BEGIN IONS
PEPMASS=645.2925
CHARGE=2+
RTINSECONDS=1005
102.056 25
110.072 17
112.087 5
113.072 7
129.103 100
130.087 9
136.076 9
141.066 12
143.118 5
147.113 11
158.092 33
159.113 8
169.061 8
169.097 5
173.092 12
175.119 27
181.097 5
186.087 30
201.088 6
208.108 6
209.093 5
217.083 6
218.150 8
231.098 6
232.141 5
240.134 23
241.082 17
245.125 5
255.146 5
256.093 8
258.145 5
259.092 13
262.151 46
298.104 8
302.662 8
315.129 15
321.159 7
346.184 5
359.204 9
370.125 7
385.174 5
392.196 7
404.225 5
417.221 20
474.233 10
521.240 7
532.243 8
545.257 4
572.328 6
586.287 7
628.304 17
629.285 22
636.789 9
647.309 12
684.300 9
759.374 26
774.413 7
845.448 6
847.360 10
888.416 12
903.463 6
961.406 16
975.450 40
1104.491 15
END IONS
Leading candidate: NAESELNDANGR
Chance of being right: 0.99
PTMs: none; Calculated monoisotopic mass: 1288.5644 Da; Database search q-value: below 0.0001; Order taken from the database: N1-A2, L6-N7
Assigned peaks: [(975.450, "y9"), (158.092, "a2"), (186.087, "b2"), (175.119, "y1"), (759.374, "y7"), (102.056, "E immonium"), (417.221, "y4"), (315.129, "b3"), (1104.491, "y10"), (888.416, "y8"), (298.104, "b3-NH3"), (532.243, "y5"), (169.061, "b2-NH3"), (346.184, "y3"), (112.087, "R-NH3 immonium"), (232.141, "y2")]

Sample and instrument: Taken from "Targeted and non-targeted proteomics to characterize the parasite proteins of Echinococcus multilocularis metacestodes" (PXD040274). The biological material was derived from Echinococcus multilocularis. Conditions of this sample: material: metacestode vesicle tissue; method: nanoLC C18, Q Exactive, data-dependent label-free. The digest was prepared with trypsin. Fragmentation type: HCD.